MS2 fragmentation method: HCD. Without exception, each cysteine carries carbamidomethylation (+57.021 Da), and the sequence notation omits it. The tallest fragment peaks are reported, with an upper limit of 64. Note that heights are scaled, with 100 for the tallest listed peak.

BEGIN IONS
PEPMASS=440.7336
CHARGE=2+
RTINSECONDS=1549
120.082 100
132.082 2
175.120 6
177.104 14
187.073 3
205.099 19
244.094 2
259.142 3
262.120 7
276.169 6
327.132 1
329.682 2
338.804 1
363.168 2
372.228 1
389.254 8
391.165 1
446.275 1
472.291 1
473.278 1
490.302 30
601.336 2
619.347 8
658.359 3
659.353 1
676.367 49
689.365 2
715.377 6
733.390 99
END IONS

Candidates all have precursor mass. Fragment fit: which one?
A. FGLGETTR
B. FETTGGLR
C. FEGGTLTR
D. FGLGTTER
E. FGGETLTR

FGGETLTR, choice E. A count of matched b and y ions gives 5 for A, 2 for B, 6 for C, 4 for D and 10 for E.

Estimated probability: 0.99
Assigned peaks:
- 175.120: y1
- 276.169: y2
- 389.254: y3
- 490.302: y4
- 619.347: y5
- 676.367: y6
- 733.390: y7
- 205.099: b2
- 262.120: b3
- 391.165: b4
- 259.142: y2-NH3
- 372.228: y3-NH3
- 472.291: y4-H2O
- 473.278: y4-NH3
- 601.336: y5-H2O
- 658.359: y6-H2O
- 329.682: y6-H2O 2+
- 715.377: y7-H2O
- 177.104: a2
- 363.168: a4
- 187.073: GE internal
- 244.094: GGE internal
- 120.082: Imm-F